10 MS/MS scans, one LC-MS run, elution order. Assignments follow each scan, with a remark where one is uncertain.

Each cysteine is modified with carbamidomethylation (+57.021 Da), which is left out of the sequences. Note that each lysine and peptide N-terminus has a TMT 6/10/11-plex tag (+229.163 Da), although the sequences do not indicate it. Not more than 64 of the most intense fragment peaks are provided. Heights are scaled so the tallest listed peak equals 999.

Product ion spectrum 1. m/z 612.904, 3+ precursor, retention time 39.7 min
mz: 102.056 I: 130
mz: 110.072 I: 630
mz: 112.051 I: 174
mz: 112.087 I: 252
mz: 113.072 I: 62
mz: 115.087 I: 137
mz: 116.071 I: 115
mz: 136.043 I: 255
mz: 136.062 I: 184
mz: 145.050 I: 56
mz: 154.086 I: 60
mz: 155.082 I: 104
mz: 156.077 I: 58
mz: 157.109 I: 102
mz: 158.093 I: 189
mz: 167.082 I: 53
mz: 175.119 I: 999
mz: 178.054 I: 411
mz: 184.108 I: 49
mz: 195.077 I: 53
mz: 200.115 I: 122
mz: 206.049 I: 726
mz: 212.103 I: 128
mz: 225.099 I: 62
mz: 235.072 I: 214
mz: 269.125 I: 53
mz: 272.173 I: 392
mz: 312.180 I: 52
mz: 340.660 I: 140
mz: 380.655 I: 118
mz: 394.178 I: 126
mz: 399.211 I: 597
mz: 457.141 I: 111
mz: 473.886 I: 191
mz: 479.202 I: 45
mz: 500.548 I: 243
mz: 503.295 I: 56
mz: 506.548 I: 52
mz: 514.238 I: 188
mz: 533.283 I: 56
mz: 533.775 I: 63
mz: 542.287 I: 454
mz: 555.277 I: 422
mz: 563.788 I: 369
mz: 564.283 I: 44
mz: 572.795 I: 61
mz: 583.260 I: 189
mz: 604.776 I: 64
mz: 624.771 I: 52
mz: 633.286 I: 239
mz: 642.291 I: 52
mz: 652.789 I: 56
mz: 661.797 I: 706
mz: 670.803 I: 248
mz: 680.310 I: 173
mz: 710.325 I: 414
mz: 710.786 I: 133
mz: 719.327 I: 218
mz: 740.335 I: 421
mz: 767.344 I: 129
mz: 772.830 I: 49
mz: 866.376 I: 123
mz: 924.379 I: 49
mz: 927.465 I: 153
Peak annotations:
y1 175.12
imm. R-NH3 112.09
y6-H3PO4 633.29
y1-NH3 158.09
b4 680.31
b5 767.34
y1-H2O 157.11
b3 533.28
y5 564.28
Candidates:
  TDSM[+15.9949]SST[+79.9663]AS[+79.9663]STSNR (confidence 30%)
  TDSM[+15.9949]SS[+79.9663]TAS[+79.9663]STSNR (confidence 25%)
  TDSM[+15.9949]SST[+79.9663]ASS[+79.9663]TSNR (confidence 5%)
  another sequence or form (confidence 40%)
These differ only in where the modification sits.
Observed mass: 1835.690 Da

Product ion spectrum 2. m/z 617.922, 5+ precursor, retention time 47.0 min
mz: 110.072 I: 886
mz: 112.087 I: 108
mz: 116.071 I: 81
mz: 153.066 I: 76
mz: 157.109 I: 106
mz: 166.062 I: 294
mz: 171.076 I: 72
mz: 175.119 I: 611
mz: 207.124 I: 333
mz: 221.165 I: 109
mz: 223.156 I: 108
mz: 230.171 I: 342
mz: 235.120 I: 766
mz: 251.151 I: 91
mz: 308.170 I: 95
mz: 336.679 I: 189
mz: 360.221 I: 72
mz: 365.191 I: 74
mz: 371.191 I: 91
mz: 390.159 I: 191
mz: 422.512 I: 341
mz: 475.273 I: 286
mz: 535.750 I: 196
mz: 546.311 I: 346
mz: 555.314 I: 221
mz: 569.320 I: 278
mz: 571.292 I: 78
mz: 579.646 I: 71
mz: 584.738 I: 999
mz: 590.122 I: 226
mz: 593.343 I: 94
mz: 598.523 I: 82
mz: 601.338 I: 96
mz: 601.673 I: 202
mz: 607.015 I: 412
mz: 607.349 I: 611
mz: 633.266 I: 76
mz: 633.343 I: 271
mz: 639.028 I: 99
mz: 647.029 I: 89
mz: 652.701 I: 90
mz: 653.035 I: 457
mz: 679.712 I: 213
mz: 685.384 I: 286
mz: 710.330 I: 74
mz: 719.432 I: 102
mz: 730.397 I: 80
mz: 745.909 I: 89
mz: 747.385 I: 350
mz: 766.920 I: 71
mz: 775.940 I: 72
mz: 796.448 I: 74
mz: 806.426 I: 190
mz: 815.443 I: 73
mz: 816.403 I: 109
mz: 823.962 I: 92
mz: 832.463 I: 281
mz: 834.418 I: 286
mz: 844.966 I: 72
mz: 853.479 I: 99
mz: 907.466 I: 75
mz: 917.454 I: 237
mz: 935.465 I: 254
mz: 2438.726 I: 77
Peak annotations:
imm. H 110.07
y1 175.12
b7 747.39
b4 546.31
tag ion 230.17
b3 475.27
b8 834.42
b5 633.34
b9 935.47
b9-H2O 917.45
a8 806.43
b8-H2O 816.40
imm. R-NH3 112.09
y1-H2O 157.11
y15-H3PO4^2 853.48
int(HLG) 308.17
a9 907.47
int(HLGG) 365.19
y13-H3PO4^2 796.45
Candidates:
  SGTASGGSTPHLGGPGPGRPS[+79.9663]SKEGRR (confidence 45%)
  SGTASGGSTPHLGGPGPGRPSS[+79.9663]KEGRR (confidence 45%)
These differ only in where the modification sits.
Source protein: B-cell lymphoma/leukemia 11B (Bcl11b, Q99PV8)
Protein's organism: Mus musculus
Observed mass: 3084.574 Da

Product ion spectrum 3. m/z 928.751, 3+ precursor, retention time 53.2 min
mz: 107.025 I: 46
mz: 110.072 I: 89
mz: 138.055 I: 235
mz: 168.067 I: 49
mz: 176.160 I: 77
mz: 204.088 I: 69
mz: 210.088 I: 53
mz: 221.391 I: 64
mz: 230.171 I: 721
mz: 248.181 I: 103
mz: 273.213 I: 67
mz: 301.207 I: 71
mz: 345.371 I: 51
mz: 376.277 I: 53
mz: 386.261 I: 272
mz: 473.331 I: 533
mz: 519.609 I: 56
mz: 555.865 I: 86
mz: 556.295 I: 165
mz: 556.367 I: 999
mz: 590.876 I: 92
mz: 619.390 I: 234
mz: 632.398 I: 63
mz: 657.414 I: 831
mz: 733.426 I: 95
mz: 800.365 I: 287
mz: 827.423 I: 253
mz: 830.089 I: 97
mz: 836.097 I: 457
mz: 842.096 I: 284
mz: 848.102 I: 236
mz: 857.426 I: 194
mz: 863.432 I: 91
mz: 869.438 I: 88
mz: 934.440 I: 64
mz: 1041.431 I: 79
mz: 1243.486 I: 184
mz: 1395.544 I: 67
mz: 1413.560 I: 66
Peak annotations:
y6^2 556.37
y4 657.41
tag ion 230.17
y2 473.33
b6-CH4SO 800.37
b4-CH4SO 556.30
y7-H3PO4^2 590.88
b1 301.21
a1 273.21
y1 376.28
Candidates:
  AM[+15.9949]GDEDS[+79.9663]GDSDTS[+79.9663]PKPSPK (confidence 50%)
  AM[+15.9949]GDEDSGDS[+79.9663]DTS[+79.9663]PKPSPK (confidence 20%)
  AM[+15.9949]GDEDSGDSDT[+79.9663]S[+79.9663]PKPSPK (confidence 10%)
  AM[+15.9949]GDEDS[+79.9663]GDS[+79.9663]DTSPKPSPK (confidence 5%)
  another sequence or form (confidence 15%)
These differ only in where the modification sits.
Source protein: Disks large-associated protein 1 (Dlgap1, Q9D415)
Protein's organism: Mus musculus
Observed mass: 2783.231 Da

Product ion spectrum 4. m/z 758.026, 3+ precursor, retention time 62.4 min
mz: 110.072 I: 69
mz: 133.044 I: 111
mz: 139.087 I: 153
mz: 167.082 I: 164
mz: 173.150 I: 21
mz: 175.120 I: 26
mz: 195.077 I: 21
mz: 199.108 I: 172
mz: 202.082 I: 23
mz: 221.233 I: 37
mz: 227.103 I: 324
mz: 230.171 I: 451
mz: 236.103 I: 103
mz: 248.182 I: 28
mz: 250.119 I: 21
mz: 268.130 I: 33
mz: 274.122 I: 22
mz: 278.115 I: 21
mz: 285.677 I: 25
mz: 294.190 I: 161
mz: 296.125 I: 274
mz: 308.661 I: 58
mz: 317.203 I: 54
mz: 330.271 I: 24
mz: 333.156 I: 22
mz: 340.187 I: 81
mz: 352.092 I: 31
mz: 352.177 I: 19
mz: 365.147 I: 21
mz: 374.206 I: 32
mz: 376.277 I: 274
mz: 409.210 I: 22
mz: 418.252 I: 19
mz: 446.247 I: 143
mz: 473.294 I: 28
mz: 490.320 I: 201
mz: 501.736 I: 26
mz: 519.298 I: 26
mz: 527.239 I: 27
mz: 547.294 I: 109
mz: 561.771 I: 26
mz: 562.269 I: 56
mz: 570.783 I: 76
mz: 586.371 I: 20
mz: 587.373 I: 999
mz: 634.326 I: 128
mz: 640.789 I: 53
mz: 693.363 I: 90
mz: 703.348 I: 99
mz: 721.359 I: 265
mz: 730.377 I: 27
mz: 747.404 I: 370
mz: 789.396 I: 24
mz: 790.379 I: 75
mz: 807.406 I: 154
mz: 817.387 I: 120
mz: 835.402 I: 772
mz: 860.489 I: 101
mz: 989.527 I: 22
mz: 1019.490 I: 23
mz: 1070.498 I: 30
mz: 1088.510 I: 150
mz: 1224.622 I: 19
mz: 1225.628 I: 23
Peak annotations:
y3 587.37
b6 835.40
tag ion 230.17
y4 747.40
int(PE) 227.10
y1 376.28
b5 721.36
y2 490.32
int(PE-CO) 199.11
y3^2 294.19
a6 807.41
b9-H3PO4 1088.51
b2 446.25
b4 634.33
b6-H2O 817.39
imm. C(cam) 133.04
b3 547.29
y5 860.49
b5-H2O 703.35
a5 693.36
int(PEI) 340.19
b1 317.20
y4^2 374.21
int(PSS[+79.9663]) 352.09
y2-NH3 473.29
y4-NH3 730.38
a3 519.30
y3-NH3^2 285.68
int(SN) 202.08
b8 1019.49
y6 989.53
int(IC) 274.12
a2 418.25
Candidates:
  SETSSNPSS[+79.9663]PEICPNK (confidence 95%)
Monoisotopic mass: 2271.0496 Da
Source protein: Rap1 GTPase-activating protein 2 (Rap1gap2, Q5SVL6)
Protein's organism: Mus musculus
Observed mass: 2271.056 Da

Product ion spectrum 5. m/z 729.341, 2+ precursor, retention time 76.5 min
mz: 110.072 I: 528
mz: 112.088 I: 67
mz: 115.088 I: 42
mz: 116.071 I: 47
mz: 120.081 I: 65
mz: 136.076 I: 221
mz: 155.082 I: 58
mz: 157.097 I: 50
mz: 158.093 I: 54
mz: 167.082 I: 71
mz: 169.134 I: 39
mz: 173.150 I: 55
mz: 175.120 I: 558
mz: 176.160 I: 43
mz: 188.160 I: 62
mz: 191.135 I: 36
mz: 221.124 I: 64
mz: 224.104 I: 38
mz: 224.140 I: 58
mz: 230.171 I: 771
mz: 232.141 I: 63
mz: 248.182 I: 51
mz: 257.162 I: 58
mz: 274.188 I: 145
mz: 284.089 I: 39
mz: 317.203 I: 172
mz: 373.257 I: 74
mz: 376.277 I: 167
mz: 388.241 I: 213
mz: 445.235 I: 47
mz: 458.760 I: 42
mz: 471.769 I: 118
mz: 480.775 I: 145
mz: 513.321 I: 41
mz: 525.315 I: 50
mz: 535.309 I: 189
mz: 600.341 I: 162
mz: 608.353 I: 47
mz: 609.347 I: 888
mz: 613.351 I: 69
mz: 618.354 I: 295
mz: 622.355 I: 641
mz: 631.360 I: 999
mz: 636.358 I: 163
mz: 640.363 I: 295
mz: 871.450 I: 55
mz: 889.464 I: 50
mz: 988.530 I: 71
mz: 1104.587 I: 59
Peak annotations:
tag ion 230.17
y1 175.12
b2 388.24
b3 535.31
b1 317.20
b4 636.36
y2 274.19
y3 373.26
imm. R-NH3 112.09
imm. F 120.08
y2-NH3 257.16
y1-NH3 158.09
Candidates:
  SAFTTS[+79.9663]T[+79.9663]VVR (confidence 50%)
  SAFTT[+79.9663]S[+79.9663]TVVR (confidence 25%)
  SAFTT[+79.9663]ST[+79.9663]VVR (confidence 20%)
These differ only in where the modification sits.
Source protein: Metabotropic glutamate receptor 5 (Grm5, Q3UVX5)
Protein's organism: Mus musculus
Observed mass: 1456.667 Da

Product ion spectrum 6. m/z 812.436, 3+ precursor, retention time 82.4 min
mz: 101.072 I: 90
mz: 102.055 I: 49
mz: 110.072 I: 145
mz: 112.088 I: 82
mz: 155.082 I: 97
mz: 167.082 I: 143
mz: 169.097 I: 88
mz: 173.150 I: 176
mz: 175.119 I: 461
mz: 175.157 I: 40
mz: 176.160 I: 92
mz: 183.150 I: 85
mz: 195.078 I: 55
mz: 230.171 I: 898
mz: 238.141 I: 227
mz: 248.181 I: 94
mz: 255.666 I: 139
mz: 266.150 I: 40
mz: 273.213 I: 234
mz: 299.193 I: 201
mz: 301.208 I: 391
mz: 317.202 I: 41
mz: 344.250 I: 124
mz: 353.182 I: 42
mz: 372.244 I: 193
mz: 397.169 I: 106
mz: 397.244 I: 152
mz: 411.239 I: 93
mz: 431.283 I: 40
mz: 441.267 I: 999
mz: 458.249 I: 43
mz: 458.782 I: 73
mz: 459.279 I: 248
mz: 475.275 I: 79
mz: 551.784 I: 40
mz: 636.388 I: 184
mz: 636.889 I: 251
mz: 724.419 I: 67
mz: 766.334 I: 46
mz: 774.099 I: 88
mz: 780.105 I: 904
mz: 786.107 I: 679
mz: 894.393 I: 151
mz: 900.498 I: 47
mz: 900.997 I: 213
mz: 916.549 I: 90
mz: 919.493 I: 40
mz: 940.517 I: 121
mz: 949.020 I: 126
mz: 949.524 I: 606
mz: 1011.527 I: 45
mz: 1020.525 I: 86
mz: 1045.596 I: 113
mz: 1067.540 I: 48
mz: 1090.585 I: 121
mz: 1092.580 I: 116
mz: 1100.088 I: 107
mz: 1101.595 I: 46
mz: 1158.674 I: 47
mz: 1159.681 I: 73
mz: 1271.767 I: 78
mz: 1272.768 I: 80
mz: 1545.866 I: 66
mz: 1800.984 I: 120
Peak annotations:
b3-H2O 441.27
tag ion 230.17
y1 175.12
b1 301.21
y8^2 isotope 636.89
b3 459.28
a1 273.21
b2 372.24
y8^2 636.39
a2 344.25
y6 1045.60
y5 916.55
imm. Q 101.07
imm. R-NH3 112.09
y8 isotope 1272.77
y8 1271.77
y5^2 458.78
b6 724.42
imm. E 102.06
y7 1158.67
int(ASPP) 353.18
int(PPA) 266.15
a3 431.28
Candidates:
  AASPPAS[+79.9663]ASDLIEQQQKR (confidence 40%)
  AAS[+79.9663]PPASASDLIEQQQKR (confidence 40%)
  AASPPASAS[+79.9663]DLIEQQQKR (confidence 15%)
These differ only in where the modification sits.
Source protein: Striatin-interacting protein 1 (Strip1, Q8C079)
Protein's organism: Mus musculus
Observed mass: 2434.286 Da

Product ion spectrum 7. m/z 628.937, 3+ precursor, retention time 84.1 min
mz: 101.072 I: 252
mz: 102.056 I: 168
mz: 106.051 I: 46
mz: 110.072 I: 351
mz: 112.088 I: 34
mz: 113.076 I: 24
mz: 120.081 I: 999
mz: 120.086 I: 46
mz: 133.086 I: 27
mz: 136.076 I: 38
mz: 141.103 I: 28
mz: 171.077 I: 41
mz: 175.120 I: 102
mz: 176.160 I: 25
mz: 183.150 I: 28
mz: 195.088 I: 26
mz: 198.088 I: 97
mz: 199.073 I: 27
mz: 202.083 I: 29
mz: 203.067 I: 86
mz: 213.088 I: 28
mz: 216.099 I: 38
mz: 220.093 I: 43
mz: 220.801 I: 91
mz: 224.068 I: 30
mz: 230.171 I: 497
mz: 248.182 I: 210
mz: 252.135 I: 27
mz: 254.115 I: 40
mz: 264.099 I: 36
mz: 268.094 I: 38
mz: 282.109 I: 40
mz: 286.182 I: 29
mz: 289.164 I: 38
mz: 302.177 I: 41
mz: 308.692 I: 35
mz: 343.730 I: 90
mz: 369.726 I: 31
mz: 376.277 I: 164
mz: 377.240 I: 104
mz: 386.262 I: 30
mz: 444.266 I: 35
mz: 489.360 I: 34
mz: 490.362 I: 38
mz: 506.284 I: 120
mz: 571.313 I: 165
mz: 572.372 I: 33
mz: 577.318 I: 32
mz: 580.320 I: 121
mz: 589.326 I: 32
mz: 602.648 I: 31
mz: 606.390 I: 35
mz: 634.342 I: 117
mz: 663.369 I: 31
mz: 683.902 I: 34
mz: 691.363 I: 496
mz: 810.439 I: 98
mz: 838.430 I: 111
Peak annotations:
imm. F 120.08
tag ion 230.17
b5 691.36
imm. Q 101.07
imm. E 102.06
b2 506.28
b4 634.34
b6 838.43
b1 377.24
a6 810.44
y2-NH3 203.07
y1 106.05
y2 220.09
b3 577.32
a5 663.37
y2-H2O 202.08
Candidates:
  FEAGGFQS[+79.9663]SQSTENS (confidence 30%)
  FEAGGFQSSQS[+79.9663]TENS (confidence 30%)
  FEAGGFQSS[+79.9663]QSTENS (confidence 25%)
  FEAGGFQSSQST[+79.9663]ENS (confidence 10%)
These differ only in where the modification sits.
Source protein: Cytochrome c oxidase assembly factor 6 homolog (Coa6, Q8BGD8)
Protein's organism: Mus musculus
Observed mass: 1883.789 Da

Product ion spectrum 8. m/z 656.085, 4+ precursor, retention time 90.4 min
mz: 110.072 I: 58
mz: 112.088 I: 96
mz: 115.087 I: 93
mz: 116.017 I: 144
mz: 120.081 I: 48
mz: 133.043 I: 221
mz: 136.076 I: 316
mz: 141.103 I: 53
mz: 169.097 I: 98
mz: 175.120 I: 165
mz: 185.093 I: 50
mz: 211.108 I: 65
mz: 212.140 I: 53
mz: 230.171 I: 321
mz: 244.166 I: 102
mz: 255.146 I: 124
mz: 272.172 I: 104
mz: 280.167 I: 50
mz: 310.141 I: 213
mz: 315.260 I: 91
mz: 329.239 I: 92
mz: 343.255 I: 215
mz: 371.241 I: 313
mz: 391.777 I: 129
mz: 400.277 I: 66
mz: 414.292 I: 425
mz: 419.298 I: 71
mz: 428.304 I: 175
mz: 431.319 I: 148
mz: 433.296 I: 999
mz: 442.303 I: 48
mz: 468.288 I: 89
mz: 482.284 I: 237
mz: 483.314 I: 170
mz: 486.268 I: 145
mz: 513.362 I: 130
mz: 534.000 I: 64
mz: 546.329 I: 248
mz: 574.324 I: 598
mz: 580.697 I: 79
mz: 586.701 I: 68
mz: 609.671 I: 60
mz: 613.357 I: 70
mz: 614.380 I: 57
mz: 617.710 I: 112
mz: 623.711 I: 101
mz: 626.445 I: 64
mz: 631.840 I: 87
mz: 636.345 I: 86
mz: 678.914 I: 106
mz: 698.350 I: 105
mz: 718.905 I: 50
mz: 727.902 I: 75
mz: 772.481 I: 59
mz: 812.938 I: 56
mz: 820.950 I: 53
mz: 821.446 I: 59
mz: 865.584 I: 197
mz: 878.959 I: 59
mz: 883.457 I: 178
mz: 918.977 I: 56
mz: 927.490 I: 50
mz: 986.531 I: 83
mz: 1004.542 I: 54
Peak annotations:
b3 574.32
b2 414.29
tag ion 230.17
imm. Y 136.08
y3 371.24
a3 546.33
imm. C(cam) 133.04
b1 343.26
int(PPD) 310.14
b6 883.46
y1 175.12
y4 486.27
y2-NH3 255.15
y6 698.35
y2 272.17
imm. R-NH3 112.09
a1 315.26
y14-H3PO4^2 isotope 821.45
y14-H3PO4^2 820.95
Candidates:
  LACPPDYALTLRRS[+79.9663]PDDVPR (confidence 60%)
  LACPPDYALT[+79.9663]LRRSPDDVPR (confidence 25%)
  another sequence or form (confidence 15%)
These differ only in where the modification sits.
Source protein: Neuroligin 4-like (Nlgn4l, B0F2B4)
Protein's organism: Mus musculus
Observed mass: 2620.311 Da

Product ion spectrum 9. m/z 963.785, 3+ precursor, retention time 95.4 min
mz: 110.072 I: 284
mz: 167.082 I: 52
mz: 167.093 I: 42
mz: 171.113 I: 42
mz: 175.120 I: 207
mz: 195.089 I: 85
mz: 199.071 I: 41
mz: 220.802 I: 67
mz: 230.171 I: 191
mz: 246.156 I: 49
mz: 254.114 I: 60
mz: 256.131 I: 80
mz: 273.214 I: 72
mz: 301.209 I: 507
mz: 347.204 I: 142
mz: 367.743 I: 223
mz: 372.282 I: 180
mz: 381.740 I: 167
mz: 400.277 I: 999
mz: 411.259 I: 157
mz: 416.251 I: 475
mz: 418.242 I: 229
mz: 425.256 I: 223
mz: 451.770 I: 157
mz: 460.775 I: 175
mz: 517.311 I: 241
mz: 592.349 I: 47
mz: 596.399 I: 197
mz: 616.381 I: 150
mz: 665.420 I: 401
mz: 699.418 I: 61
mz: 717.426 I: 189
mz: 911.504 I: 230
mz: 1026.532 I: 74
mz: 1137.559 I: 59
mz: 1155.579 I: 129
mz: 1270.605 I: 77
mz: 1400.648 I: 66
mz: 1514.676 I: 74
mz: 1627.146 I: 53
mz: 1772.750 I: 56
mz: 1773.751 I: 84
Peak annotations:
b2 400.28
b1 301.21
b5-H3PO4 665.42
imm. H 110.07
y5 517.31
y9 911.50
y4 418.24
y1 175.12
b4 596.40
tag ion 230.17
y7 717.43
a2 372.28
y6 616.38
y3 347.20
y11 1155.58
int(GH) 195.09
y16 isotope 1773.75
int(PSA) 256.13
y12 1270.61
y10 1026.53
y14 1514.68
a1 273.21
y7-H2O 699.42
y11-H2O 1137.56
y16 1772.75
y2 246.16
int(AV) 171.11
int(GH-CO) 167.09
Candidates:
  AVPVS[+79.9663]PSAVEEDEDEDGHTVVATAR (confidence 95%)
Monoisotopic mass: 2888.3280 Da
Source protein: Tight junction protein 1 (Tjp1, P39447)
Protein's organism: Mus musculus
Observed mass: 2888.333 Da

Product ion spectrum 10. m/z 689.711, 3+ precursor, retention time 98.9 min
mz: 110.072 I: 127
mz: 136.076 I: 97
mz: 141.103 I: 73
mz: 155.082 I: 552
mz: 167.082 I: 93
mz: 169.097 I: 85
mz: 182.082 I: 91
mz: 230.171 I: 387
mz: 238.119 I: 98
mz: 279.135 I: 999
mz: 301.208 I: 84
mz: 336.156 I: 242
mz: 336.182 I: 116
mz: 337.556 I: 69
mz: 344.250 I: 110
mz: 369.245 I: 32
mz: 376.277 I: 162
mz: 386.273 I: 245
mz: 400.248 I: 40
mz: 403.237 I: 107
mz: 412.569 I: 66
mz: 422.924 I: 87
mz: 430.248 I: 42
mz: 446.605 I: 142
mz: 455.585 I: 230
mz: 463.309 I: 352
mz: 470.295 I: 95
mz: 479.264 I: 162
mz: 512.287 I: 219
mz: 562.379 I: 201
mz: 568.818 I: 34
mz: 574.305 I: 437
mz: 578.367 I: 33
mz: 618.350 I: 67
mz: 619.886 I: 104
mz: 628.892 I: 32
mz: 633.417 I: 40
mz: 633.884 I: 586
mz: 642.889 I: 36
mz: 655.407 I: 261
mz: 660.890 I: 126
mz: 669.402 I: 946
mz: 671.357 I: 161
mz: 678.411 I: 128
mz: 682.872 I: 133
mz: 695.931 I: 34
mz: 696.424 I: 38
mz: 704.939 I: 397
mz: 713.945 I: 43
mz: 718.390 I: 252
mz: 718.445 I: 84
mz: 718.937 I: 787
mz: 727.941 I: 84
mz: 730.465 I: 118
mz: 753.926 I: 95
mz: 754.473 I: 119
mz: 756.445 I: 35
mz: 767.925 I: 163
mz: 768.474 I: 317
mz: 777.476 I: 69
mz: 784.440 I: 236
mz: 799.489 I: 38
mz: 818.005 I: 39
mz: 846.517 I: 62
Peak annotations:
b4 574.31
tag ion 230.17
y2 463.31
b6 784.44
y3 562.38
y1 376.28
b5 671.36
y5 730.47
a2 344.25
b1 301.21
y6-H3PO4^2 400.25
y4 633.42
y6-H3PO4 799.49
a6 756.45
Candidates:
  AASDPLLSSVS[+79.9663]PAVSK (confidence 80%)
  AASDPLLS[+79.9663]SVSPAVSK (confidence 10%)
  AASDPLLSS[+79.9663]VSPAVSK (confidence 5%)
These differ only in where the modification sits.
Source protein: Transcription factor E3 (Tfe3, Q64092)
Protein's organism: Mus musculus
Observed mass: 2066.111 Da

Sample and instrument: The biological material was derived from Mus musculus. Sample details: method: TMT labelled, phosphopeptide enrichment, LC-MS/MS. Proteolytic enzyme: trypsin. The fragments were produced by HCD.